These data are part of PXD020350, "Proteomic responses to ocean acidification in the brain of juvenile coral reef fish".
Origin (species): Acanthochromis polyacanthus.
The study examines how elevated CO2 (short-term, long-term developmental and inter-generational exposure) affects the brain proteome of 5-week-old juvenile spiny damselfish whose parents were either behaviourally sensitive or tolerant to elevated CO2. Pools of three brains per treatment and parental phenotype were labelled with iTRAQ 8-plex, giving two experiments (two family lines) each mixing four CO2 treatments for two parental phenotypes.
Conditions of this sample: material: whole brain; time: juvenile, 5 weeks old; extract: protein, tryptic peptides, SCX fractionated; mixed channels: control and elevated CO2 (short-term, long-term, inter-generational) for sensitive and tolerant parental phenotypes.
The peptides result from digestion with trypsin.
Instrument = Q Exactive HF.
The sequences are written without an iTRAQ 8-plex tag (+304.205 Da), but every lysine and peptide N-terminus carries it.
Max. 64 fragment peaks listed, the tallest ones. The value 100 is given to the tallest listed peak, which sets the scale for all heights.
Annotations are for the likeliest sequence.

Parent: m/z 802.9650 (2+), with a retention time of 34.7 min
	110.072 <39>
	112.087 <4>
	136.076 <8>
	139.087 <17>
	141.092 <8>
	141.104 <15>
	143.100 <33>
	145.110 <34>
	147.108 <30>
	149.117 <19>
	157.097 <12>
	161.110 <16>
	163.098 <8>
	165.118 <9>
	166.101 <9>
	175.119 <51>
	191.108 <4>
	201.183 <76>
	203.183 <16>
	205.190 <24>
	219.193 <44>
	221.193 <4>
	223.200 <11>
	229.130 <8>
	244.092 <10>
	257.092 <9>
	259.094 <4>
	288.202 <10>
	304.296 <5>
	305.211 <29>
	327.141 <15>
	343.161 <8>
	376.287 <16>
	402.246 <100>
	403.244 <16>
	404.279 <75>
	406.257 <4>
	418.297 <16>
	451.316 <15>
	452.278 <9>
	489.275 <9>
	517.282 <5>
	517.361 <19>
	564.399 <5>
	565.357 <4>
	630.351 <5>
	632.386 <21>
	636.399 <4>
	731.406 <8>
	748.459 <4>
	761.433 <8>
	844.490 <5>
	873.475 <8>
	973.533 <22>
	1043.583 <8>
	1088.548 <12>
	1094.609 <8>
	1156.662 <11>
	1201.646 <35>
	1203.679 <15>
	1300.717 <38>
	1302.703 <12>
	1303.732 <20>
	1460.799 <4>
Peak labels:
| m/z | ion |
|---|---|
| 112.087 | imm R-NH3 |
| 175.119 | y1 |
| 229.130 | y2-NH3 |
| 305.211 | tag ion |
| 343.161 | int(DGVA) |
| 376.287 | a1 |
| 402.246 | y4 |
| 404.279 | b1 |
| 517.282 | y5 |
| 517.361 | b2 |
| 630.351 | y6 |
| 632.386 | b3 |
| 731.406 | y7 |
| 761.433 | b4 |
| 844.490 | y8 |
| 973.533 | y9 |
| 1088.548 | y10 |
| 1201.646 | y11 |
| 1203.679 | b8 |
Possible peptides:
1. VLDELTLDGVAR | 90%
Theoretical neutral mass: 1603.9088 Da | Matched intensity: 39% | Cleavages seen: 9 of 11 | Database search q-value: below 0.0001 | Residues whose order the peaks leave open: G9-A11